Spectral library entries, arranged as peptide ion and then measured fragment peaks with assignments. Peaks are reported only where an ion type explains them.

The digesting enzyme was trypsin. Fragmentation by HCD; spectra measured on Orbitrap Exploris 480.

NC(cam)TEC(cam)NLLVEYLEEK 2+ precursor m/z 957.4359
    {129.102, 289} <y(1)-H2O>
    {130.086, 162} <y(1)-NH3>
    {133.043, 169} <Imm-C(cam)>
    {136.076, 571} <Imm-Y>
    {147.113, 384} <y(1)>
    {247.084, 151} <a(2)>
    {258.055, 166} <b(2)-NH3>
    {258.145, 198} <y(2)-H2O>
    {275.080, 999} <b(2)>
    {276.157, 254} <y(2)>
    {358.116, 163} <b(3)-H2O>
    {376.127, 144} <b(3)>
    {387.187, 286} <y(3)-H2O>
    {405.197, 235} <y(3)>
    {518.282, 345} <y(4)>
    {681.344, 540} <y(5)>
    {810.387, 631} <y(6)>
    {909.457, 644} <y(7)>
    {1022.539, 602} <y(8)>
    {1135.620, 226} <y(9)>
    {1249.663, 252} <y(10)>
    {1409.697, 335} <y(11)>
    {1538.743, 227} <y(12)>
    {1639.797, 235} <y(13)>
Conf.: 0.99

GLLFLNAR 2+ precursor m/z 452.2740
    {120.081, 460} <Imm-F>
    {143.118, 732} <a(2)>
    {158.093, 51} <y(1)-NH3>
    {171.113, 325} <b(2)>
    {175.119, 212} <y(1)>
    {186.089, 38} <int. NA>
    {199.181, 32} <int. LL-CO>
    {227.175, 16} <int. LL>
    {228.135, 18} <int. LN>
    {229.129, 38} <y(2)-NH3>
    {233.165, 308} <int. LF-CO>
    {246.157, 46} <y(2)>
    {261.159, 125} <int. LF>
    {284.196, 113} <b(3)>
    {299.173, 16} <int. LNA>
    {310.680, 16} <y(5)^2>
    {343.172, 69} <y(3)-NH3>
    {360.198, 188} <y(3)>
    {375.202, 44} <int. FLN>
    {443.269, 24} <precursor-H2O^2>
    {446.242, 14} <int. FLNA>
    {456.256, 37} <y(4)-NH3>
    {473.282, 625} <y(4)>
    {603.330, 52} <y(5)-NH3>
    {620.351, 999} <y(5)>
    {716.410, 18} <y(6)-NH3>
    {733.434, 500} <y(6)>
Conf.: 0.99

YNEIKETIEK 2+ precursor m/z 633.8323
    {129.102, 294} <y(1)-H2O>
    {130.086, 195} <y(1)-NH3>
    {136.076, 999} <Imm-Y>
    {147.113, 340} <y(1)>
    {215.139, 34} <int. TI>
    {216.098, 32} <int. NE-CO>
    {242.185, 24} <int. IK>
    {244.093, 129} <int. NE>
    {250.118, 80} <a(2)>
    {258.145, 222} <y(2)-H2O>
    {261.086, 108} <b(2)-NH3>
    {276.155, 206} <y(2)>
    {278.113, 403} <b(2)>
    {326.170, 22} <int. ETI-H2O>
    {344.182, 22} <int. ETI>
    {357.176, 42} <int. NEI>
    {379.164, 25} <a(3)>
    {389.241, 63} <y(3)>
    {390.129, 69} <b(3)-NH3>
    {407.156, 349} <b(3)>
    {472.275, 62} <y(4)-H2O>
    {486.274, 135} <y(8)-H2O^2>
    {490.287, 133} <y(4)>
    {492.242, 30} <a(4)>
    {495.278, 55} <y(8)^2>
    {500.271, 39} <int. EIKE>
    {520.242, 43} <b(4)>
    {543.792, 51} <y(9)-NH3^2>
    {552.301, 279} <y(9)^2>
    {601.320, 124} <y(5)-H2O>
    {619.330, 204} <y(5)>
    {624.826, 34} <precursor-H2O^2>
    {625.320, 102} <precursor-NH3^2>
    {729.413, 25} <y(6)-H2O>
    {747.425, 360} <y(6)>
    {759.370, 24} <b(6)-H2O>
    {777.381, 47} <b(6)>
    {842.500, 29} <y(7)-H2O>
    {860.517, 266} <y(7)>
    {878.427, 86} <b(7)>
    {971.532, 55} <y(8)-H2O>
    {973.498, 48} <b(8)-H2O>
    {989.551, 284} <y(8)>
    {991.505, 30} <b(8)>
    {1086.571, 46} <y(9)-NH3>
    {1103.590, 124} <y(9)>
    {1120.557, 23} <b(9)>
Conf.: 0.99

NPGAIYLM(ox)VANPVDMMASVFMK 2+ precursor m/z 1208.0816
    {136.076, 116} <Imm-Y>
    {147.113, 160} <y(1)>
    {212.103, 396} <b(2)>
    {226.119, 309} <int. PGA>
    {251.116, 111} <b(3)-H2O>
    {269.124, 376} <b(3)>
    {278.154, 179} <y(2)>
    {323.134, 476} <b(4)-NH3>
    {339.202, 226} <int. PGAI>
    {340.161, 999} <b(4)>
    {424.189, 151} <int. YLM(ox)>
    {425.222, 350} <y(3)>
    {436.218, 349} <b(5)-NH3>
    {453.245, 470} <b(5)>
    {502.269, 192} <int. PGAIY>
    {524.290, 118} <y(4)>
    {599.281, 286} <b(6)-NH3>
    {611.325, 274} <y(5)>
    {615.350, 120} <int. PGAIYL>
    {616.307, 351} <b(6)>
    {645.271, 114} <int. PVDMMA>
    {682.359, 259} <y(6)>
    {712.367, 170} <b(7)-NH3>
    {729.393, 207} <b(7)>
    {876.426, 142} <b(8)>
    {944.439, 249} <y(8)>
    {975.497, 133} <b(9)>
    {1046.536, 176} <b(10)>
    {1059.466, 216} <y(9)>
    {1160.576, 134} <b(11)>
    {1255.588, 855} <y(11)>
    {1369.629, 397} <y(12)>
    {1440.672, 472} <y(13)>
    {1539.735, 261} <y(14)>
    {1622.781, 212} <y(15)-CH4SO>
    {1686.781, 173} <y(15)>
    {1735.863, 135} <y(16)-CH4SO>
    {1799.869, 119} <y(16)>
    {1898.920, 146} <y(17)-CH4SO>
    {1962.918, 118} <y(17)>
Conf.: 0.99